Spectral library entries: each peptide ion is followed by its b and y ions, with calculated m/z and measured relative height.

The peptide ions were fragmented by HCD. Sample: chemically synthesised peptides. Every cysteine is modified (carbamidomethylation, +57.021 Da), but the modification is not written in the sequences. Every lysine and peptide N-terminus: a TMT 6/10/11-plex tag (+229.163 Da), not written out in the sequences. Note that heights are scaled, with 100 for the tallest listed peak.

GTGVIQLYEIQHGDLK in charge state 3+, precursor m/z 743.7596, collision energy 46
287.192 ... 5 b1
376.276 ... 23 y1
388.239 ... 6 b2
399.737 ... 3 y5(2+)
445.261 ... 32 b3
489.360 ... 33 y2
544.329 ... 100 b4
604.387 ... 7 y3
657.413 ... 47 b5
661.408 ... 25 y4
785.472 ... 54 b6
798.467 ... 8 y5
898.556 ... 14 b7
1061.619 ... 3 b8
1190.662 ... 3 b9

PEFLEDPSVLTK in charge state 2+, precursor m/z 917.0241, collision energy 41
327.223 ... 3 b1
376.276 ... 56 y1
456.266 ... 100 b2
477.323 ... 56 y2
590.407 ... 41 y3
603.334 ... 70 b3
689.476 ... 12 y4
716.418 ... 40 b4
776.508 ... 7 y5
845.461 ... 31 b5
873.561 ... 79 y6
960.488 ... 95 b6
988.588 ... 6 y7
1057.540 ... 3 b7
1117.630 ... 4 y8
1144.572 ... 9 b8
1230.714 ... 2 y9
1243.641 ... 4 b9
1356.725 ... 2 b10
1377.783 ... 1 y10

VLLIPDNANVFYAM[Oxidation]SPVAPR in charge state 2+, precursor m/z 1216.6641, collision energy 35
175.119 ... 2 y1
272.172 ... 4 y2
329.239 ... 30 b1
343.209 ... 2 y3
442.323 ... 53 b2
539.330 ... 10 y5
555.407 ... 100 b3
626.362 ... 5 y6
668.491 ... 55 b4
880.570 ... 6 b6
994.613 ... 1 b7
1007.498 ... 1 y9
1065.651 ... 1 b8
1154.566 ... 2 y10
1179.693 ... 2 b9
1278.762 ... 2 b10
1367.678 ... 1 y12
1425.830 ... 2 b11
1552.758 ... 3 y14
1764.837 ... 14 y16
1877.921 ... 2 y17

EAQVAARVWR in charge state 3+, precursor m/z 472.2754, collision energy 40
175.119 ... 78 y1
359.213 ... 35 b1
361.198 ... 15 y2
379.725 ... 3 y6(2+)
429.259 ... 7 y7(2+)
430.250 ... 64 b2
460.267 ... 23 y3
478.280 ... 23 b7(2+)
493.288 ... 6 y8(2+)
527.814 ... 3 b8(2+)
528.807 ... 27 y9(2+)
558.308 ... 100 b3
657.377 ... 22 b4
687.405 ... 3 y5
728.414 ... 12 b5
758.442 ... 7 y6
799.451 ... 6 b6